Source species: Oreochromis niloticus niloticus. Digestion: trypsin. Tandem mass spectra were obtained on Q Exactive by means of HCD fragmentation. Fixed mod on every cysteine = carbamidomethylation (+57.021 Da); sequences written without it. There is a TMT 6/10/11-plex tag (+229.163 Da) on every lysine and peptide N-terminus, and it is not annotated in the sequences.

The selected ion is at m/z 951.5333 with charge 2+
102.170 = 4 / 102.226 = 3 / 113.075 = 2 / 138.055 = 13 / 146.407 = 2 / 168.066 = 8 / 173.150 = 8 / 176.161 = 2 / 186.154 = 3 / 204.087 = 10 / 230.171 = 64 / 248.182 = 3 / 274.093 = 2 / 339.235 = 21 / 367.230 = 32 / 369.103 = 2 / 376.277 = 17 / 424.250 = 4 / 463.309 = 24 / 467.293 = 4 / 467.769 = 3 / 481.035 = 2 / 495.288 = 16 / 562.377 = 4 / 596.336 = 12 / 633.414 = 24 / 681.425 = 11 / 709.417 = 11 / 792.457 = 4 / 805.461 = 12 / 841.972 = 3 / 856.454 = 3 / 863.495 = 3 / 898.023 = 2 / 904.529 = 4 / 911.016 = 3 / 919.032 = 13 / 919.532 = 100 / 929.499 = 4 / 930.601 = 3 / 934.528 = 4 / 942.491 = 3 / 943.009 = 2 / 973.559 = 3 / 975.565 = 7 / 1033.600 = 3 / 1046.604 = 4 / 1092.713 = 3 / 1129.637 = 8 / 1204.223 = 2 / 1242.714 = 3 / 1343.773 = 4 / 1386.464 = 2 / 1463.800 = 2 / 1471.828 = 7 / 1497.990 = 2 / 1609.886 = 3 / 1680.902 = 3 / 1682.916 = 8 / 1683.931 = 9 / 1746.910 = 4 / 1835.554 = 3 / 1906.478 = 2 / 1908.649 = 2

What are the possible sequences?
HGATIM(ox)AAVGDAVSK
Reliability: near certain, 99%

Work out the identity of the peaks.
376.277: y1 | 463.309: y2 | 562.377: y3 | 633.414: y4 | 805.461: y6 | 904.529: y7 | 975.565: y8 | 1046.604: y9 | 367.230: b1 | 424.250: b2 | 495.288: b3 | 596.336: b4 | 709.417: b5 | 856.454: b6 | 1129.637: y10-CH4SO | 1343.773: y12-CH4SO | 1471.828: y14-CH4SO | 792.457: b6-CH4SO | 863.495: b7-CH4SO | 934.528: b8-CH4SO | 1033.600: b9-CH4SO | 339.235: a1 | 467.293: a3 | 681.425: a5 | 919.532: precursor-CH4SO^2 | 943.009: precursor-NH3^2 | 230.171: tag ion

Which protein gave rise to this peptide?
Hemoglobin subunit alpha-B (LOC109201896, A0A669CYL7), residues 94 to 108.

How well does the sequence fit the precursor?
Calc. m/z 951.5296, error +3.9 ppm.

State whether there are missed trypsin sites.
Zero missed sites.

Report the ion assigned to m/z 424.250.
Identity of m/z 424.250: b2 - the first 2 residues (HG), charge 1+.